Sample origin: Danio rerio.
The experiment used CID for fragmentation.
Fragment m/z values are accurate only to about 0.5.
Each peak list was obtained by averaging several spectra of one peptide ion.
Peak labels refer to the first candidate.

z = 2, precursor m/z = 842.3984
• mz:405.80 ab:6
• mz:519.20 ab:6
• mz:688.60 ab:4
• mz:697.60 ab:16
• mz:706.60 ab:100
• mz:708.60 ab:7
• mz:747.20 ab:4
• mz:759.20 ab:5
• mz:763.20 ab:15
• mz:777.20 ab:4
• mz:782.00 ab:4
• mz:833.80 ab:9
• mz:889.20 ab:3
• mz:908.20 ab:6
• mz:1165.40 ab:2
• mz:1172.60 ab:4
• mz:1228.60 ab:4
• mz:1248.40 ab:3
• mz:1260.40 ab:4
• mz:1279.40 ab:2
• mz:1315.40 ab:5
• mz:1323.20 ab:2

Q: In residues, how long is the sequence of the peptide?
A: Its length is 16 residues.

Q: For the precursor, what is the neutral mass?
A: 1682.782 Da, which is the difference m/z − 1.00728 multiplied by 2.

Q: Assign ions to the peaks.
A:
y5	519.20
y13-H2O^2	697.60
y13^2	706.60
y7	747.20
b8-H2O	759.20
y14^2	763.20
b8	777.20
y8-H2O	889.20
b11	1165.40
b12-H2O	1260.40
y12	1315.40

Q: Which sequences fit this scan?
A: TGLPSGTYC(cam)DIISGDK
Match confidence: confident

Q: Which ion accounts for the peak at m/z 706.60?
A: Ion y13^2 is the peak at m/z 706.60: the last 13 residues (PSGTYCDIISGDK), charge 2+.

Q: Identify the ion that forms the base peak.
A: Assignment for m/z 706.60: y13^2, i.e. the last 13 residues (PSGTYCDIISGDK), charge 2+.

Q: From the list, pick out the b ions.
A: b8 and b11.